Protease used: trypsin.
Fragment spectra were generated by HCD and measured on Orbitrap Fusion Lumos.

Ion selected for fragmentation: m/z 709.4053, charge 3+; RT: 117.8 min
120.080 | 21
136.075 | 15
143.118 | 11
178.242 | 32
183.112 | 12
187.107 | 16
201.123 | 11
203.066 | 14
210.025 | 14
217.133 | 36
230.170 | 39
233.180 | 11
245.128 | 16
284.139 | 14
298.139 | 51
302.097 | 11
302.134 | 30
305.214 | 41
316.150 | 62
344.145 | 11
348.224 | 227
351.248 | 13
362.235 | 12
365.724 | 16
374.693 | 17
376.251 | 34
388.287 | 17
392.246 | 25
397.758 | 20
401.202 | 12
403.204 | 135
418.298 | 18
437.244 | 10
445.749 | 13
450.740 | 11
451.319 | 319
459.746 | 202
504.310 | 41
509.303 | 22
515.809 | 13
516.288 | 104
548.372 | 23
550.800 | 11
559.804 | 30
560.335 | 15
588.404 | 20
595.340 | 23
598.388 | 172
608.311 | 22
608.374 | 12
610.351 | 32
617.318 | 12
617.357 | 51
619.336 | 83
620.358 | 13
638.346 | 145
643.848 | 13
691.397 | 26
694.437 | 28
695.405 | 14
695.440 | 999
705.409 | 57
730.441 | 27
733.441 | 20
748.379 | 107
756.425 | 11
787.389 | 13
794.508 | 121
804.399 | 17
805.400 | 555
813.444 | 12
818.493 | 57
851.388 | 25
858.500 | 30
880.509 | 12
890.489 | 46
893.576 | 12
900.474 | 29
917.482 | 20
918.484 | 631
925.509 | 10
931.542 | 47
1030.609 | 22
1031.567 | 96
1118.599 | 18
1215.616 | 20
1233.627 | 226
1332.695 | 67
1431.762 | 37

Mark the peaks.
  451.319 y1+ +K(+304.21)
  598.388 y2+ +F
  695.440 y3+ +P
  348.224 y3++
  794.508 y4+ +V
  397.758 y4++
  893.576 y5+ +V
  376.251 b1+ +(+304.21)-A
  504.310 b2+ +Q
  619.336 b3+ +D
  748.379 b4+ +E
  805.400 b5+ +G
  918.484 b6+ +L
  1031.567 b7+ +L
  1118.599 b8+ +S
  1233.627 b9+ +D
  1332.695 b10+ +V
  1431.762 b11+ +V
  787.389 b5-H2O+
  900.474 b6-H2O+
  1215.616 b9-H2O+
  890.489 a6+
  183.112 LS-H2O internal
  201.123 LS internal
  203.066 SD internal
  217.133 PF-CO internal
  245.128 PF internal
  298.139 LSD-H2O internal
  302.097 DEG internal
  302.134 SDV internal
  316.150 LSD internal
  401.202 SDVV internal
  120.080 imm F
  305.214 cleaved tag

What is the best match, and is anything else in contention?
(+304.21)-AQDEGLLSDVVPFK(+304.21)
ID confidence: 99%
Lower-ranked matches: none in contention